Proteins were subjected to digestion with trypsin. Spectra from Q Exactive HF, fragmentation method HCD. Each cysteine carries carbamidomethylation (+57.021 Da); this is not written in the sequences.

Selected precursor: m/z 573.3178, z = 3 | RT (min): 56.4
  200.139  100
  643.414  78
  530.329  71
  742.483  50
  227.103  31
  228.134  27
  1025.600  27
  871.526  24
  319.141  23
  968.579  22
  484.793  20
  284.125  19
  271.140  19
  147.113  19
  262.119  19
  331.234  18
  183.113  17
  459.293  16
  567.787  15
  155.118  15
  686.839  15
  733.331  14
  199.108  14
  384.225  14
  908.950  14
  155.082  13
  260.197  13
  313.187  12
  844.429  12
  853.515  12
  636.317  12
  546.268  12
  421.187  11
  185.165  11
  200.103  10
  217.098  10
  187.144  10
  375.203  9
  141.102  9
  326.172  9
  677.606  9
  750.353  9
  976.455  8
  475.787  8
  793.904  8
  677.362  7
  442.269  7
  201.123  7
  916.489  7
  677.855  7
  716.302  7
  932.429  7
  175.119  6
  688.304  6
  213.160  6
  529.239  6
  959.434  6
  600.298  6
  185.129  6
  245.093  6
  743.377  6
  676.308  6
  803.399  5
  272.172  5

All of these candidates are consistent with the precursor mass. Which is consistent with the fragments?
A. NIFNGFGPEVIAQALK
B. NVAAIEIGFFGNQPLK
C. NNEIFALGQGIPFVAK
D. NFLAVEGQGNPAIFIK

A

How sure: high
Peak assignments:
147.11	y1
155.08	GP internal
185.13	IA internal
185.17	VI-CO internal
199.11	PE-CO internal
200.10	AQ internal
200.14	a2
213.16	VI internal
227.10	PE internal
228.13	b2
260.20	y2
262.12	FN internal
271.14	AQA internal
284.13	GPE internal
313.19	IAQ internal
319.14	FNG internal
326.17	PEV internal
331.23	y3
375.20	b3
384.23	IAQA internal
442.27	y4-NH3
459.29	y4
475.79	y9-H2O 2+
484.79	y9 2+
529.24	b5-NH3
530.33	y5
546.27	b5
643.41	y6
676.31	b6-NH3
733.33	b7-NH3
742.48	y7
750.35	b7
853.52	y8-H2O
871.53	y8
959.43	b9-NH3
968.58	y9
976.46	b9
1025.60	y10